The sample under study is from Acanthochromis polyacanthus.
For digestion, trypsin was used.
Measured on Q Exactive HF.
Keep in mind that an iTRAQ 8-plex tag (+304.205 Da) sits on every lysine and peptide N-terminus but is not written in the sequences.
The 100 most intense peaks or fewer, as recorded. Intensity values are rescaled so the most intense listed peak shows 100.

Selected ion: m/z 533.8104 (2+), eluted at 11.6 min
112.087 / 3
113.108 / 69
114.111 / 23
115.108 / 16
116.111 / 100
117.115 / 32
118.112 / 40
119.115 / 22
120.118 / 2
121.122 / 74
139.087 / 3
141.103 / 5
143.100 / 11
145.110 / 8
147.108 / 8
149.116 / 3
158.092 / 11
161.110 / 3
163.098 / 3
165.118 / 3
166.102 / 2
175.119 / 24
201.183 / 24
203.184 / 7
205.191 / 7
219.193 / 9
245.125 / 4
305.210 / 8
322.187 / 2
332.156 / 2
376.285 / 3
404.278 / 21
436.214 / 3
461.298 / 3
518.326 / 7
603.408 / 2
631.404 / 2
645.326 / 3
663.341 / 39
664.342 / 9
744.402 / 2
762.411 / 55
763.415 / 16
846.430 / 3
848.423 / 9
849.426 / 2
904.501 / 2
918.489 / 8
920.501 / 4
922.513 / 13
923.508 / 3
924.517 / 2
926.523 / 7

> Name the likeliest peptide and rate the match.
VGGLSSSR
Confidence in the match: 0.98

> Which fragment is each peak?
175.119: y1 +R | 436.214: y4 +SSS | 663.341: y7 +GGL | 404.278: b1 +V | 461.298: b2 +G | 518.326: b3 +G | 631.404: b4 +L | 158.092: y1-NH3 | 245.125: y2-NH3 | 332.156: y3-NH3 | 645.326: y7-H2O | 376.285: a1 | 603.408: a4 | 112.087: immonium R-NH3 | 305.210: whole tag | 113.108: reporter | 114.111: reporter | 115.108: reporter | 116.111: reporter | 117.115: reporter | 118.112: reporter | 119.115: reporter | 120.118: reporter | 121.122: reporter | 664.342: y7 iso1

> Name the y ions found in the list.
y1, y4 and y7.

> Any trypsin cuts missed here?
No, none.

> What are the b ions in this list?
b1, b2, b3 and b4.